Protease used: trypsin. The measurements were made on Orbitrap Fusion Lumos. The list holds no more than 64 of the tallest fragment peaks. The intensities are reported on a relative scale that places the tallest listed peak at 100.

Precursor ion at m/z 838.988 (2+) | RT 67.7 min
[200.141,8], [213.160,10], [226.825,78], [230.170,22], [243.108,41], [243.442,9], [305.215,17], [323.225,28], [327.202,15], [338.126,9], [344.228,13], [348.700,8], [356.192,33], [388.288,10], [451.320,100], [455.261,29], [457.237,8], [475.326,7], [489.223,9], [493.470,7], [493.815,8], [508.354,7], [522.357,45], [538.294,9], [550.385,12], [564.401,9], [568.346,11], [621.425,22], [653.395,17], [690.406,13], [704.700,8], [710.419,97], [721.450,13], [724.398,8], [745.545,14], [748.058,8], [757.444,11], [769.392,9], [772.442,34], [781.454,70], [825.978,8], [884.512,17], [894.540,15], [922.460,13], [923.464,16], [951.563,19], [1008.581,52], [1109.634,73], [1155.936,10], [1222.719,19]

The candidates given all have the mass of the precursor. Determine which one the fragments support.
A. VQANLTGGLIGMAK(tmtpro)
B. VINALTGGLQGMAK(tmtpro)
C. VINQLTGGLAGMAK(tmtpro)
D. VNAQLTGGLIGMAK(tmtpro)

Choice C, VINQLTGGLAGMAK(tmtpro).

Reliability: 99%
Labelled peaks: b2 = 213.160, internal NQ = 243.108, whole tag = 305.215, b3 = 327.202, internal INQ = 356.192, y1 = 451.320, b4 = 455.261, internal NQLT = 457.237, y2 = 522.357, b5 = 568.346, y3 = 653.395, y4 = 710.419, y12-NH3 2+ = 724.398, y5 = 781.454, y6 = 894.540, y7 = 951.563, y8 = 1008.581, y9 = 1109.634, y10 = 1222.719